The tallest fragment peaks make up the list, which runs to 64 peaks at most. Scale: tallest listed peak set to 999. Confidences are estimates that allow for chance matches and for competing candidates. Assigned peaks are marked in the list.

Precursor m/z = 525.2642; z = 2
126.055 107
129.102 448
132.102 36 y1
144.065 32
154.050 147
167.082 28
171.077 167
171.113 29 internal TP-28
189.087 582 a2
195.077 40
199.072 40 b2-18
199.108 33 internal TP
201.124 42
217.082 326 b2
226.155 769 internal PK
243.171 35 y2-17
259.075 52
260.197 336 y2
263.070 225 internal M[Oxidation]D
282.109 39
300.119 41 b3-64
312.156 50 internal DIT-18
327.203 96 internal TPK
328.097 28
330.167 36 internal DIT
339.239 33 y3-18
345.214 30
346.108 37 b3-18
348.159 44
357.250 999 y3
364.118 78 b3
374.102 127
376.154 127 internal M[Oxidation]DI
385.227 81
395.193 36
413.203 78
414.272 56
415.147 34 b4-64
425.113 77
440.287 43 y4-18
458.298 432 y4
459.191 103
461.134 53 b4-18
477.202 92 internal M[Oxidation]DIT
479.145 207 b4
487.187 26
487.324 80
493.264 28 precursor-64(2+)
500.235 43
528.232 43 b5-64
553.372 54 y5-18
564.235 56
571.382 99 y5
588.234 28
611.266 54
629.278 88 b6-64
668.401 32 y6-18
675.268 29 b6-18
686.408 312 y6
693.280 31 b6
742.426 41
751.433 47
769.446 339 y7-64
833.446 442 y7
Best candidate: SEM[Oxidation]DITPKL (firm)
PTMs: oxidation on M3
Chemical formula: C44H76N10O17S
Error: +2.7 ppm
Intensity explained: 75%
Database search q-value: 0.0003
Protein match: Myoferlin (MYOF, Q9NZM1)
Measured neutral mass: 1048.514 Da

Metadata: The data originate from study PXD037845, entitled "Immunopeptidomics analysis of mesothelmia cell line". The biological material was derived from Homo sapiens. Protease: none. Mass spectrometer used: Orbitrap Fusion.